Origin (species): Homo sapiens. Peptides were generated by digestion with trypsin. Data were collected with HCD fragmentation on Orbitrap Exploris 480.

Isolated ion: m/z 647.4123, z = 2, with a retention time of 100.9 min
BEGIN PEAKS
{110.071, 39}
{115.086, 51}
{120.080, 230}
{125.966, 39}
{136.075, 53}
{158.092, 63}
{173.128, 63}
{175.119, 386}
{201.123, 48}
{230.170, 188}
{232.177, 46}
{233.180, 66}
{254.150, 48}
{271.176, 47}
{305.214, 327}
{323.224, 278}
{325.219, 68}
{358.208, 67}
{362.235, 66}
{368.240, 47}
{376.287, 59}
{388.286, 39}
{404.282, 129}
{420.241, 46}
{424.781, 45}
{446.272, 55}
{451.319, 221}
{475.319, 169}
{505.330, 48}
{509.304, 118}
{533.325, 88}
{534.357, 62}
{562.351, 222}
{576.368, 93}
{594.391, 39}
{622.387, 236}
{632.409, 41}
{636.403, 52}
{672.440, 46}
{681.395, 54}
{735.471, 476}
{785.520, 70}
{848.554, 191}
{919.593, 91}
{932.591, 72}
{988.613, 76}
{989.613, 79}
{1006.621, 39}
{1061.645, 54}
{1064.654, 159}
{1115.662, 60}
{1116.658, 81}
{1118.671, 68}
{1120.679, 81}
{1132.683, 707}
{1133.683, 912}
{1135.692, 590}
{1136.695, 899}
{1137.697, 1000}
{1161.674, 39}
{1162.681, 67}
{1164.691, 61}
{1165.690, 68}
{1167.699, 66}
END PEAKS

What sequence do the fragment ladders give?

The neutral mass calculated from the precursor m/z 647.4123 and charge 2+ is 1292.810 Da.

y ladder as read from the C-terminus, with water plus a proton (19.018) as the base:
y1 175.119: +156.101 = R
y ion 446.272: +271.153 = a gap, not read here
y ion 672.440: +226.168 = possibly L/I + L/I
y ion 785.520: +113.080 = L/I
y ion 932.591: +147.071 = F
Last y ion to whole peptide (MH+): 361.23 = G with the terminal +304.21

Series: b; read from: N-terminus; start: a proton (1.007):
b1 362.235: +361.228 = G with the terminal +304.21
b2 509.304: +147.069 = F
b3 622.387: +113.083 = L/I
b4 735.471: +113.084 = L/I
b5 848.554: +113.083 = L/I
b6 919.593: +71.039 = A
b7 1006.621: +87.028 = S
Mass difference, last b ion to MH+ minus H2O: 269.19 = possibly L/I + R (order not shown)

Joining the ladders at b 1006.621 and y 175.119: 113.08 = L/I

Peptide match [TMTpro]-GFLLLASLR; calc. mass 1292.814 Da. Note that the steps do not separate L from I.

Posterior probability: 0.99
Labelled peaks: imm(F) (120.080); y1-NH3 (158.092); y1 (175.119); y2-NH3 (271.176); intact tag (305.214); y3-NH3 (358.208); b1 (362.235); y4 (446.272); b2 (509.304); a3 (594.391); b3 (622.387); y6 (672.440); b4 (735.471); y7 (785.520); b5 (848.554); b6 (919.593); y8 (932.591); b7-H2O (988.613); b7-H2O M+1 (989.613); b7 (1006.621)